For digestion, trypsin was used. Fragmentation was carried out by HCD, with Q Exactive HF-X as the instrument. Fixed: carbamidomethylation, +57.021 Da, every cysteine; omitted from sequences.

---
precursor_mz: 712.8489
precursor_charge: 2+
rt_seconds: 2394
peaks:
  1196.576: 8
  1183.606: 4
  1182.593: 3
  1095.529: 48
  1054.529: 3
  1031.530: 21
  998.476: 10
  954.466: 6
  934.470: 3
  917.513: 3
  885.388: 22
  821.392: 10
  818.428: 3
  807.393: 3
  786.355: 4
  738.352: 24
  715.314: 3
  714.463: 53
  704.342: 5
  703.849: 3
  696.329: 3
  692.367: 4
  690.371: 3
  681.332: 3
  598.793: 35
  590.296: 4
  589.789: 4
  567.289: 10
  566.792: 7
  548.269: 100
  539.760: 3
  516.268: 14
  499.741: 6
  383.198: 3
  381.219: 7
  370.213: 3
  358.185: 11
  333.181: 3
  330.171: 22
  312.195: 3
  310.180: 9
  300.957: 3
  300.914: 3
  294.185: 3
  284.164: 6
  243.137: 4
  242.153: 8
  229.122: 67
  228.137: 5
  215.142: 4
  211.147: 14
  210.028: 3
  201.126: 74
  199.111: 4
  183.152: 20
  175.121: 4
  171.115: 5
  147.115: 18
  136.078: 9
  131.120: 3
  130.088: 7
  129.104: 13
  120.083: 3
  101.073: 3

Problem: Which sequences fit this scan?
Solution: DITPLM[+15.9949]GNGEAYK
Certainty: 99%

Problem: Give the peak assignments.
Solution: [(129.10, "y1-H2O"), (130.09, "y1-NH3"), (136.08, "Imm-Y"), (147.12, "y1"), (171.12, "internal TP-CO"), (183.15, "internal PL-CO"), (199.11, "internal TP"), (201.13, "a2"), (211.15, "internal PL"), (215.14, "internal IT"), (229.12, "b2"), (294.19, "internal ITP-H2O"), (310.18, "y2"), (312.20, "internal ITP"), (330.17, "b3"), (358.19, "internal PLM[+15.9949]"), (381.22, "y3"), (499.74, "y9++"), (516.27, "y10-CH4SO++"), (539.76, "y10-NH3++"), (548.27, "y10++"), (566.79, "y11-CH4SO++"), (567.29, "y5"), (589.79, "y11-H2O++"), (590.30, "y11-H2O++ M+1"), (598.79, "y11++"), (681.33, "y6"), (703.85, "prec-H2O++"), (704.34, "prec-NH3++"), (738.35, "y7"), (821.39, "y8-CH4SO"), (885.39, "y8"), (934.47, "y9-CH4SO"), (998.48, "y9"), (1031.53, "y10-CH4SO"), (1095.53, "y10"), (1196.58, "y11")]

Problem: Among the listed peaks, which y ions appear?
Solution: y1, y2, y3, y5, y6, y7, y8, y9, y10 and y11.

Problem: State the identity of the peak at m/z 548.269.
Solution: You are looking at y10++ at m/z 548.269, which corresponds to the last 10 residues (PLMGNGEAYK), charge 2+.

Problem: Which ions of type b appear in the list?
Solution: b2 and b3.